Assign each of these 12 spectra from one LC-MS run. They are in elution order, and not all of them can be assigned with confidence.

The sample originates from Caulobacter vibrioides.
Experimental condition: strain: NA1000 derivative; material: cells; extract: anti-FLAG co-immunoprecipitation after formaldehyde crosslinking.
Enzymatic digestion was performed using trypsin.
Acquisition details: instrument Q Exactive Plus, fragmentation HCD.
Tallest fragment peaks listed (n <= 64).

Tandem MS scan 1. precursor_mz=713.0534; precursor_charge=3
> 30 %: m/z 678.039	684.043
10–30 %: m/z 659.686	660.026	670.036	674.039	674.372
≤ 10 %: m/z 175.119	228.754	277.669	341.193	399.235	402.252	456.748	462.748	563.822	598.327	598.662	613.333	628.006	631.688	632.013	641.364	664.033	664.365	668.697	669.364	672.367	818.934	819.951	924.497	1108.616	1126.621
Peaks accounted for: -
Peptide matches: unassigned

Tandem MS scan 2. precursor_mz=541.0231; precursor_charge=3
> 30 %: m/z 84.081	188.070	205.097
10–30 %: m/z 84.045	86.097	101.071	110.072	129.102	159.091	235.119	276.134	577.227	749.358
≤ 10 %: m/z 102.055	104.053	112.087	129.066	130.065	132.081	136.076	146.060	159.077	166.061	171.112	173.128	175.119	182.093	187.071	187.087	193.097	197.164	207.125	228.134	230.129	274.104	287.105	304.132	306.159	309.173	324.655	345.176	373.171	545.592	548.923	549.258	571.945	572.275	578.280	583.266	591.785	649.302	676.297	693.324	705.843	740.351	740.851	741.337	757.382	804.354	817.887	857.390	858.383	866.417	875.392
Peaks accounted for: -
Peptide matches: no confident match

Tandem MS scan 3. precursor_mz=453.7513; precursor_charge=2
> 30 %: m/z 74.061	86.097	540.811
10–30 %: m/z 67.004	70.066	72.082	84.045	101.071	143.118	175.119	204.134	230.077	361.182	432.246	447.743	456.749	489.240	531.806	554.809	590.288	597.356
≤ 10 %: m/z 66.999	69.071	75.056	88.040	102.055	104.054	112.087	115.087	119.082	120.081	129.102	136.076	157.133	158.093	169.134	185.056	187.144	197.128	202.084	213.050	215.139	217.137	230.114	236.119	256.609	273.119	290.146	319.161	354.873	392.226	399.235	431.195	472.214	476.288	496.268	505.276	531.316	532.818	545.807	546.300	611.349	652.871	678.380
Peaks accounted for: -
Peptide matches: not identified

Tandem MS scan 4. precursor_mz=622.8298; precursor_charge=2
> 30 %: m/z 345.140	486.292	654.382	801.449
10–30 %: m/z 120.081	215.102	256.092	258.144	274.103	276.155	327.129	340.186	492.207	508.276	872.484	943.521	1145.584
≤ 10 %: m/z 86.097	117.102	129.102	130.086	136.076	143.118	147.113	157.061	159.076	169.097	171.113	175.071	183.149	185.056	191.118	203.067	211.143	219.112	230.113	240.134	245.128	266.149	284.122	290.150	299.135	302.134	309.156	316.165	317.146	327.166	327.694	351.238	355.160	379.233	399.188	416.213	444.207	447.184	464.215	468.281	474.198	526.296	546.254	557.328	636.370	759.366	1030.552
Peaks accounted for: -
Peptide matches: none found

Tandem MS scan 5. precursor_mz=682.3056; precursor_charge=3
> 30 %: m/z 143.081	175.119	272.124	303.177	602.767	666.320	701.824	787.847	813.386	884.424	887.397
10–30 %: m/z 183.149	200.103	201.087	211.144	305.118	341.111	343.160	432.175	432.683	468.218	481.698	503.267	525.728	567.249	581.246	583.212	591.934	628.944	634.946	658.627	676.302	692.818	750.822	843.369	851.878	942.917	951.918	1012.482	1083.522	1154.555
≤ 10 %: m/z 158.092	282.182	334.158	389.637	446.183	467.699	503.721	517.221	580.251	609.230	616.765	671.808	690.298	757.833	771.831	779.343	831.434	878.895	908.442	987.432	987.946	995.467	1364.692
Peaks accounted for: -
Peptide matches: unassigned

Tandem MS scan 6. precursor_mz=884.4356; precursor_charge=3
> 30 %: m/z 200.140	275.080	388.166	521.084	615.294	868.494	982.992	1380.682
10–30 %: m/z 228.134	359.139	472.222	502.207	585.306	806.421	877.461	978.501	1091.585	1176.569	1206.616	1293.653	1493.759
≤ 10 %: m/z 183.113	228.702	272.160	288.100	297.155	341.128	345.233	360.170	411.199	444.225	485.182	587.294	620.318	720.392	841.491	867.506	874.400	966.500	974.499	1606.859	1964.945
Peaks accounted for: -
Peptide matches: not identified

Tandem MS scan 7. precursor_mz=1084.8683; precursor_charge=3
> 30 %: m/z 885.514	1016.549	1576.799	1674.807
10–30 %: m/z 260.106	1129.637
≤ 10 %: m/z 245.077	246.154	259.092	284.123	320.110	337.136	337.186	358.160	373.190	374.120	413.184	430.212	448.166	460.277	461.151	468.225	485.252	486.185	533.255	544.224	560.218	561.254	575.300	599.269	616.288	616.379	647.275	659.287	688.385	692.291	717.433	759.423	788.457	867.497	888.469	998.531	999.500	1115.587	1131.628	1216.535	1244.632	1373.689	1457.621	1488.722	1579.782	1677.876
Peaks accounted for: -
Peptide matches: unassigned

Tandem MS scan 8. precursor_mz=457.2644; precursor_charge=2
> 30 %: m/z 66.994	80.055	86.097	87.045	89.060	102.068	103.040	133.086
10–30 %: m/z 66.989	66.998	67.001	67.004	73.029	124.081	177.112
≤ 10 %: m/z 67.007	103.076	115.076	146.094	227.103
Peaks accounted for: -
Peptide matches: unassigned

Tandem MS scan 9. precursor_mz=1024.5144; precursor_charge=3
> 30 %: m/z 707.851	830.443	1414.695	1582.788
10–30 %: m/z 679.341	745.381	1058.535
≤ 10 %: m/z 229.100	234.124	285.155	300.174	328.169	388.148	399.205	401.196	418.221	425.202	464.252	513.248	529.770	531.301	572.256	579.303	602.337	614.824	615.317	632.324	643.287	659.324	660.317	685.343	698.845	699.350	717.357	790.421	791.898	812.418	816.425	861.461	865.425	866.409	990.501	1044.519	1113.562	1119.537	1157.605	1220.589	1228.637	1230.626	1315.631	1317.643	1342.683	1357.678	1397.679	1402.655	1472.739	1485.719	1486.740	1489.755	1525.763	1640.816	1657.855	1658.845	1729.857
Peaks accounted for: -
Peptide matches: none found

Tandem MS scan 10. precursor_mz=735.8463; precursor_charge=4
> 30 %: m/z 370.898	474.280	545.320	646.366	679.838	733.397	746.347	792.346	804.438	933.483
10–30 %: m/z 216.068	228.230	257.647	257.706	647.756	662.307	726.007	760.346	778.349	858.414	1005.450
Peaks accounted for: -
Peptide matches: unidentified

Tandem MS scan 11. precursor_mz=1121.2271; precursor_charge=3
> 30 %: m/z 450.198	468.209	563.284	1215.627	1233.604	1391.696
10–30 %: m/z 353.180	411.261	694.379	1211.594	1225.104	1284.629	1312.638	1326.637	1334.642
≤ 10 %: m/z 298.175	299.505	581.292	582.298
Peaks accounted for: -
Peptide matches: no reliable match

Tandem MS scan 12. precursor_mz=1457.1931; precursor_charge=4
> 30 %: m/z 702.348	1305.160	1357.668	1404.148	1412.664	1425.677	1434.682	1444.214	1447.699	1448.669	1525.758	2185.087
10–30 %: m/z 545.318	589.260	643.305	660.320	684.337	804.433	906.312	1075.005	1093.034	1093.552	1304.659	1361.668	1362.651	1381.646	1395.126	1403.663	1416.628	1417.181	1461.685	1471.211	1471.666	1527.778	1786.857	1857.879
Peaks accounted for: -
Peptide matches: unidentified